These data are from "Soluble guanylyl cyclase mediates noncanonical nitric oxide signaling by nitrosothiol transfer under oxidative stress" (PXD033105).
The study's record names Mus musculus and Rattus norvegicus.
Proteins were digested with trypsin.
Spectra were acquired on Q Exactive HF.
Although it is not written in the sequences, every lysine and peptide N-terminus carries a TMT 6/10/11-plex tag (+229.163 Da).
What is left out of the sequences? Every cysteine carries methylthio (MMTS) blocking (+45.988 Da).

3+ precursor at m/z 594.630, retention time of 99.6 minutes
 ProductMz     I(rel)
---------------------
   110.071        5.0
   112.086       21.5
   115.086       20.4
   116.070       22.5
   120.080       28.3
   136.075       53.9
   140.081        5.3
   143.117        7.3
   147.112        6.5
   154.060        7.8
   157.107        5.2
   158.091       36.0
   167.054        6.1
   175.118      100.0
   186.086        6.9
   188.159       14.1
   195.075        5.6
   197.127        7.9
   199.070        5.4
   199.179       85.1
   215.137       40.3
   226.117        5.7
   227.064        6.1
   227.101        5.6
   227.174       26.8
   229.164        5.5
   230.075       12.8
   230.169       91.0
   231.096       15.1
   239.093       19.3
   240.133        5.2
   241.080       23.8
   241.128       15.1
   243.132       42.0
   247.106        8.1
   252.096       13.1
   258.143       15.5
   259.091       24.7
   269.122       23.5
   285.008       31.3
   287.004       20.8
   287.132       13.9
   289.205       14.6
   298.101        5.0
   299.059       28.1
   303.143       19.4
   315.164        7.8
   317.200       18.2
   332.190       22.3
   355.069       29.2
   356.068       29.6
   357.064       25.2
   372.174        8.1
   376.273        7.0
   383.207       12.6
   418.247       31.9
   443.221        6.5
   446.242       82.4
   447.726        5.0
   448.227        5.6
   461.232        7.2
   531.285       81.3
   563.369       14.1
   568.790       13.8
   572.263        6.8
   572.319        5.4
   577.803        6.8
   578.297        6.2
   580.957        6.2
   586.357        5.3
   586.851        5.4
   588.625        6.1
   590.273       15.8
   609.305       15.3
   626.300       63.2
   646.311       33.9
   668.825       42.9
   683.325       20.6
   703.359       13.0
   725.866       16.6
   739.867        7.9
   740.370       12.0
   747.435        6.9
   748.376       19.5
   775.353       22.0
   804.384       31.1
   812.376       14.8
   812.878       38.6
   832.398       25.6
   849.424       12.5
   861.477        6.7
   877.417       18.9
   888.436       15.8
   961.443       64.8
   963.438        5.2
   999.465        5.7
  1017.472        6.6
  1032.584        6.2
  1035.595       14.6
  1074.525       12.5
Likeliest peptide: SEYRELEDGGLER
Match probability: 0.99
PTMs: only the fixed ones | Elemental formula: C72[13C]4H121N20[15N]O28 | Matched intensity: 46% | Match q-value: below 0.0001
Identified fragments:
immonium R-NH3	112.086
immonium Y	136.075
y_1-H2O	157.107
y_1-NH3	158.091
y_1	175.118
DGG internal	230.075
whole tag	230.169
y_2-NH3	287.132
a_1	289.205
b_1	317.200
ELE internal	372.174
b_4^2	383.207
a_2	418.247
b_2	446.242
b_5^2	447.726
b_5^2 M+1	448.227
y_5	531.285
b_7^2	568.790
precursor-H2O^3	588.625
b_3	609.305
b_8^2	626.300
y_6	646.311
y_11^2	668.825
b_10^2	683.325
b_11^2	739.867
b_11^2 M+1	740.370
b_4-NH3	748.376
y_7	775.353
b_12^2	804.384
b_5-NH3	877.417
y_8	888.436
y_9-H2O	999.465
y_9	1017.472